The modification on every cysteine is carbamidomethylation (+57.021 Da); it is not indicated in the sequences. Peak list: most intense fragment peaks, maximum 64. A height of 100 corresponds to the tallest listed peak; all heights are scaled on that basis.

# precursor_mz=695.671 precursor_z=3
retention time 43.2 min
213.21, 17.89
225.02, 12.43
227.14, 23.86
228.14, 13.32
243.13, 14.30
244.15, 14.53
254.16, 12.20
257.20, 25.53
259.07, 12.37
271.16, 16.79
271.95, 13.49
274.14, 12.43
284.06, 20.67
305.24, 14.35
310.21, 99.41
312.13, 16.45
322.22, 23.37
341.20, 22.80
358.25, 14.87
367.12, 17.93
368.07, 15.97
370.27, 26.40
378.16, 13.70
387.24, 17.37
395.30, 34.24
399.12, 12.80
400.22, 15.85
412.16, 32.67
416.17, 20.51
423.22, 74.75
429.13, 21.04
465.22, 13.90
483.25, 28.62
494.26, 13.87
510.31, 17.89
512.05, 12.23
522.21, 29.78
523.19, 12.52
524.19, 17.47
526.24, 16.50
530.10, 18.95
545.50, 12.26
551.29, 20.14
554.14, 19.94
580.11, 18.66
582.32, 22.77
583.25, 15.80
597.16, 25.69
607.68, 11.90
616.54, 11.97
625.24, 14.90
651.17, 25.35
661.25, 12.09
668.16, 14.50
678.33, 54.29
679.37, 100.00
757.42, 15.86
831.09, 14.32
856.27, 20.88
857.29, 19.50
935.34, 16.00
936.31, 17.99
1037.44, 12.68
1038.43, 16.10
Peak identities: 244.15 [a2], 254.16 [b2-H2O], 367.12 [y3], 387.24 [b7^2], 530.10 [y4], 661.25 [b12^2], 935.34 [y8], 1037.44 [b9]
Putative IDs: {"DRLESTATYLGNSFYYGK": 0.90}
Modified residues: none
Backbone bonds with an ion: 6 of 17
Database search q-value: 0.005
From protein: Subtilisin E (aprE, P04189)
Precursor neutral mass: 2083.991 Da

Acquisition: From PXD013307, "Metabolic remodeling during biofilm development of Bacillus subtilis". This one is from Bacillus subtilis subsp. subtilis NCIB 3610 = ATCC 6051 = DSM 10. Sample details: strain: NCIB 3610; material: pellicle biofilm cells; time: 32 h. Enzyme used for proteolysis: trypsin. Precursor fragmentation: HCD. Fragments were measured at unit resolution, so match them within 0.5 m/z.